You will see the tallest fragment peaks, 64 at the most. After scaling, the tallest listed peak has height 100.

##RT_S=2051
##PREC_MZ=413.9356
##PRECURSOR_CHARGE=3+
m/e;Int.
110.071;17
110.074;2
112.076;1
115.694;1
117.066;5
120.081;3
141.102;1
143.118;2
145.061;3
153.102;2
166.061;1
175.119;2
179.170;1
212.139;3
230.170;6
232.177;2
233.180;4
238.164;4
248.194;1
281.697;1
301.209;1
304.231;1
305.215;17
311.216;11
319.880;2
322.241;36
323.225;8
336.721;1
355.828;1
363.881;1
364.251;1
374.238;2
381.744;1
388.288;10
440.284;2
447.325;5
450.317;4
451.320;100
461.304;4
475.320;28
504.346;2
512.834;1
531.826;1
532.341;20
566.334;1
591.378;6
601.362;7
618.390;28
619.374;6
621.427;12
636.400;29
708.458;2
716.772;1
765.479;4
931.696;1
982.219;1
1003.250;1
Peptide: [TMTpro]-AVGSAVK[TMTpro]
Assignment confidence: high
Mods: a TMTpro tag on the N-terminus and a TMTpro tag on K7; Calculated monoisotopic mass: 1238.7844 Da; Protein: RCG46176 (rCG_46176, A6IDF4); Protein's organism: Rattus norvegicus; Order taken from the database: A1-V2, A5-V6
Ions assigned:
- y1, 451.320
- b2, 475.320
- b3, 532.341
- cleaved tag, 305.215
- y3, 621.427
- y3 2+, 311.216
- b4-H2O, 601.362
- a4, 591.378
- b4, 619.374
- a2, 447.325
- internal-GS-CO, 117.066
- y5, 765.479
- internal-GS, 145.061
- y5-H2O 2+, 374.238
- a3, 504.346
- y4, 708.458

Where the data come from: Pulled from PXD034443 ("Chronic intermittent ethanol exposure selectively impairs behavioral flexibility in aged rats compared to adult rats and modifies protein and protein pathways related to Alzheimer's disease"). Sample from Rattus norvegicus. Recorded for this sample: material: hippocampus; time: young adult (8 weeks old at start); tmt mix: ethanol gavage and water gavage rats; fraction: 6. Digestion was done with trypsin. Run on Q Exactive HF.